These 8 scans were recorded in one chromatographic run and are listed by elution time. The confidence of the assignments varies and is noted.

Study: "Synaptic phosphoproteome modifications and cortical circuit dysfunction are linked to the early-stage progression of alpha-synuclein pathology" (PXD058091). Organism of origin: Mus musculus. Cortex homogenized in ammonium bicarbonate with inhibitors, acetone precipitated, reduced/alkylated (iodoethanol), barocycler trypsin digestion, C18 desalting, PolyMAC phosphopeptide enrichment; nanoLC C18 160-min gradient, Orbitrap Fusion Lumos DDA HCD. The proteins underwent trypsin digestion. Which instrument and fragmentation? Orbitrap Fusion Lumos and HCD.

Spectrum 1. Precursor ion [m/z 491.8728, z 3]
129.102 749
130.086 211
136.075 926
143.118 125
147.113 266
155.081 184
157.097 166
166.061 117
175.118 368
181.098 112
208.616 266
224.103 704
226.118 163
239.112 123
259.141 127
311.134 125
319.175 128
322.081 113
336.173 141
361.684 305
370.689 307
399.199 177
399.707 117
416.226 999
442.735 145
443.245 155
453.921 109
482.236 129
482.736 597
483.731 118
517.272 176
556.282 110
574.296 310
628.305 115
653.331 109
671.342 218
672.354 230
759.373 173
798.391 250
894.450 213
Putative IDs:
  SGYSSPGS[Phospho]PGTPGSR - more likely than not, 75%
  SGYSS[Phospho]PGSPGTPGSR - less likely, 20%
  SGYS[Phospho]SPGSPGTPGSR - less likely, 5%
Too few site-determining ions to place the modification firmly.
Measured neutral mass: 1472.597 Da
Peak labels for the leading candidate: 136.075: Imm-Y | 155.081: internal-PG | 175.118: y_1 | 208.616: y_4(2+) | 259.141: y_5(2+) | 319.175: y_3 | 322.081: internal-PGS[Phospho] | 336.173: y_7(2+) | 370.689: y_8-H3PO4(2+) | 399.199: y_4-NH3 | 416.226: y_4 | 517.272: y_5 | 556.282: y_6-H2O | 574.296: y_6 | 653.331: y_7-H2O | 671.342: y_7 | 894.450: y_10-H3PO4

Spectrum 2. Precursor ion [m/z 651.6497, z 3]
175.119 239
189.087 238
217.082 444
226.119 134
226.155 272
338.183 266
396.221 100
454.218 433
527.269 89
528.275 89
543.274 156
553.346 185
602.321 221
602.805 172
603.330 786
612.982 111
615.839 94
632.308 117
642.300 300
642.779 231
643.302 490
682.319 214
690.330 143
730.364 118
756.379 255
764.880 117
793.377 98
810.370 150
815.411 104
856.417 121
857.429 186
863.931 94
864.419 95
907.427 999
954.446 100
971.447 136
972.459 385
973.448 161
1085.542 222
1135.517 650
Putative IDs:
  KPTS[Phospho]PVKPMPQNTEYR - highly likely, 95%
Share of listed intensity explained: 44%
Measured neutral mass: 1951.927 Da
Stretches of unproven order: K1-P2, T3-S4, P5-V6, P8-M9, N12-E14
Peak labels: 175.119: y_1 | 226.119: internal-PQ | 226.155: b_2 | 338.183: y_2 | 396.221: b_4-H3PO4 | 454.218: y_7(2+) | 632.308: y_10(2+) | 682.319: y_5 | 690.330: b_6 | 730.364: y_12(2+) | 764.880: y_13-H3PO4(2+) | 810.370: y_6 | 815.411: y_14-H3PO4(2+) | 863.931: y_15-H3PO4(2+) | 907.427: y_7 | 1135.517: y_9

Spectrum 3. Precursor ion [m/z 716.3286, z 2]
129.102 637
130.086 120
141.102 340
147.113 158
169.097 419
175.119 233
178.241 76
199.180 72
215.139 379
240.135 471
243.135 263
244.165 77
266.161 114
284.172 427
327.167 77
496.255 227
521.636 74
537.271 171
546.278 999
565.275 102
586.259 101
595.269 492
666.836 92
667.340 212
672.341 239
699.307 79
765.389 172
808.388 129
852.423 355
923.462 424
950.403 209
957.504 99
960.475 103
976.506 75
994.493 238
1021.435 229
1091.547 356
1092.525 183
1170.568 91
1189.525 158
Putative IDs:
  LEPAASSLS[Phospho]PDHK - highly likely, 95%
  LEPAASS[Phospho]LSPDHK - less likely, 5%
Too few site-determining ions to place the modification firmly.
Share of listed intensity explained: 81%
Measured neutral mass: 1430.643 Da
Stretches of unproven order: L1-E2, P3-A4, S6-S9, P10-D11
Peak labels for the leading candidate: 129.102: y_1-H2O | 130.086: y_1-NH3 | 141.102: internal-PA-CO | 147.113: y_1 | 169.097: internal-PA | 215.139: a_2 | 240.135: internal-PAA | 243.135: b_2 | 266.161: y_2-H2O | 284.172: y_2 | 327.167: internal-PAAS | 496.255: y_4 | 546.278: y_11-H3PO4(2+) | 565.275: y_5-H3PO4 | 586.259: y_11-H2O(2+) | 595.269: y_11(2+) | 667.340: precursor-H3PO4(2+) | 765.389: y_7-H3PO4 | 852.423: y_8-H3PO4 | 923.462: y_9-H3PO4 | 950.403: y_8 | 994.493: y_10-H3PO4 | 1021.435: y_9 | 1091.547: y_11-H3PO4 | 1189.525: y_11

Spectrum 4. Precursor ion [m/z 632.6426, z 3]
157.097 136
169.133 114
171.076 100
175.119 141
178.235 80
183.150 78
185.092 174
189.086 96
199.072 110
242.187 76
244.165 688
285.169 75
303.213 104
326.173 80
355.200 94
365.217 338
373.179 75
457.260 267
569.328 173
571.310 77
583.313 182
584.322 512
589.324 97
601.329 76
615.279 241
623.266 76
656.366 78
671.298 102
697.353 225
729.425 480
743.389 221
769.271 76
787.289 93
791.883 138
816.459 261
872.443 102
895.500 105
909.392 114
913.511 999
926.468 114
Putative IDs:
  TSSKESS[Phospho]PVPSPTLDRK - about even, 40%
  TSS[Phospho]KESSPVPSPTLDRK - less likely, 25%
  TS[Phospho]SKESSPVPSPTLDRK - less likely, 10%
  TSSKES[Phospho]SPVPSPTLDRK - less likely, 10%
  none of these - less likely, 15%
Too few site-determining ions to place the modification firmly.
Measured neutral mass: 1894.906 Da
Peak labels for the leading candidate: 171.076: b_2-H2O | 189.086: b_2 | 303.213: y_2 | 365.217: y_6(2+) | 457.260: y_8(2+) | 729.425: y_6 | 769.271: b_7-H2O | 787.289: b_7 | 816.459: y_7 | 895.500: y_8-H2O | 913.511: y_8

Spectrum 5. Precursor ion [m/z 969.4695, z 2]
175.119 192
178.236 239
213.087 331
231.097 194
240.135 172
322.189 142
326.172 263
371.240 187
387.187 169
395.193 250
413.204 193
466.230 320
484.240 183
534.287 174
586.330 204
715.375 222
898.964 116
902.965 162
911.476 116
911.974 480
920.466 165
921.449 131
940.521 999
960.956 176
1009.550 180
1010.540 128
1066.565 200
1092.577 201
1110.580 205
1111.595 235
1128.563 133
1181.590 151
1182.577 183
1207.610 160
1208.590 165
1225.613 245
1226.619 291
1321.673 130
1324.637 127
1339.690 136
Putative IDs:
  ETISAIDTS[Phospho]PKENTPVR - almost certain, 98%
Share of listed intensity explained: 49%
Measured neutral mass: 1936.924 Da
Stretches of unproven order: E1-T2, I3-S9, P10-K11, N13-T14, P15-V16
Peak labels: 175.119: y_1 | 213.087: b_2-H2O | 231.097: b_2 | 326.172: b_3-H2O | 371.240: y_3 | 387.187: internal-SAID | 413.204: b_4-H2O | 484.240: b_5-H2O | 586.330: y_5 | 715.375: y_6 | 940.521: y_8 | 960.956: precursor-NH3(2+) | 1009.550: y_9-H3PO4 | 1110.580: y_10-H3PO4 | 1225.613: y_11-H3PO4 | 1226.619: y_11-H3PO4 iso1

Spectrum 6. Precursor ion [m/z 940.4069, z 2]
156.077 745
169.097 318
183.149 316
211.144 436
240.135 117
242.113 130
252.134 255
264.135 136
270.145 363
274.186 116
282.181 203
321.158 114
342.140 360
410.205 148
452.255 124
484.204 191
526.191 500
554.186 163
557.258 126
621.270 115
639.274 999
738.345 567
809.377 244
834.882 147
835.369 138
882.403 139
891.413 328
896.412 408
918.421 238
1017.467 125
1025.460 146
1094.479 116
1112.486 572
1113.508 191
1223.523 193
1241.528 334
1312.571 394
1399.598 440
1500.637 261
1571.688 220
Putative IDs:
  LPATSAESESAVIS[Phospho]DGEH - almost certain, 99%
Share of listed intensity explained: 80%
Measured neutral mass: 1878.799 Da
Stretches of unproven order: L1-P2, T4-D15, G16-E17
Peak labels: 156.077: y_1 | 169.097: internal-PA | 183.149: a_2 | 211.144: b_2 | 252.134: internal-PAT-H2O | 270.145: internal-PAT | 282.181: b_3 | 342.140: y_3 | 452.255: b_5-H2O | 526.191: y_5-H3PO4 | 557.258: internal-PATSAE | 621.270: y_12-H3PO4(2+) | 639.274: y_6-H3PO4 | 738.345: y_7-H3PO4 | 809.377: y_8-H3PO4 | 834.882: y_17-H3PO4(2+) | 891.413: precursor-H3PO4(2+) | 896.412: y_9-H3PO4 | 1025.460: y_10-H3PO4 | 1112.486: y_11-H3PO4 | 1241.528: y_12-H3PO4 | 1312.571: y_13-H3PO4 | 1399.598: y_14-H3PO4 | 1500.637: y_15-H3PO4 | 1571.688: y_16-H3PO4

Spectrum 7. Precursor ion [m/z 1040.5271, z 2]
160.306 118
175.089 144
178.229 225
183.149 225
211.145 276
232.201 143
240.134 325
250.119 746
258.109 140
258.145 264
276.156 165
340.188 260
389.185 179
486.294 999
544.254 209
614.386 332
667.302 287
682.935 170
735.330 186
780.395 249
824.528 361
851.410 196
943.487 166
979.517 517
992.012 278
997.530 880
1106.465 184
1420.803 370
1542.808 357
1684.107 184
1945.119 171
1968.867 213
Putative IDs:
  NYKSS[Phospho]PEIQEPIKPLEK - about even, 50%
  NYKS[Phospho]SPEIQEPIKPLEK - less likely, 30%
  NY[Phospho]KSSPEIQEPIKPLEK - less likely, 10%
Too few site-determining ions to place the modification firmly.
Measured neutral mass: 2079.040 Da
Peak labels for the leading candidate: 250.119: a_2 | 258.145: y_2-H2O | 276.156: y_2 | 340.188: internal-PEI | 389.185: b_3-NH3 | 486.294: y_4 | 614.386: y_5 | 824.528: y_7 | 1420.803: y_12

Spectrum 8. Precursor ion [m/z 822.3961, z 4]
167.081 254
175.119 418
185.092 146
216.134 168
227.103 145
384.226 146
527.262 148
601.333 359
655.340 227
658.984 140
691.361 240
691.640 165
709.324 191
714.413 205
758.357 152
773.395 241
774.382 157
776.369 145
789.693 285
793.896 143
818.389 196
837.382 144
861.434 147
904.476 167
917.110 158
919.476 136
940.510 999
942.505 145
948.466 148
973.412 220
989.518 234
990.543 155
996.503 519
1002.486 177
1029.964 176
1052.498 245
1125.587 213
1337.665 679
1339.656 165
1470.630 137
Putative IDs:
  QGRPS[Phospho]PTS[Phospho]PVKPSSPASKPDGQPELPLTDR - about even, 50%
  QGRPSPT[Phospho]S[Phospho]PVKPSSPASKPDGQPELPLTDR - less likely, 5%
  QGRPS[Phospho]PT[Phospho]SPVKPSSPASKPDGQPELPLTDR - less likely, 5%
  QGRPS[Phospho]PTSPVKPSS[Phospho]PASKPDGQPELPLTDR - less likely, 5%
  none of these - less likely, 35%
Too few site-determining ions to place the modification firmly.
Measured neutral mass: 3285.555 Da
Peak labels for the leading candidate: 175.119: y_1 | 384.226: internal-PASK | 601.333: y_5 | 714.413: y_6 | 940.510: y_8 | 996.503: y_19(2+) | 1125.587: y_10 | 1337.665: y_12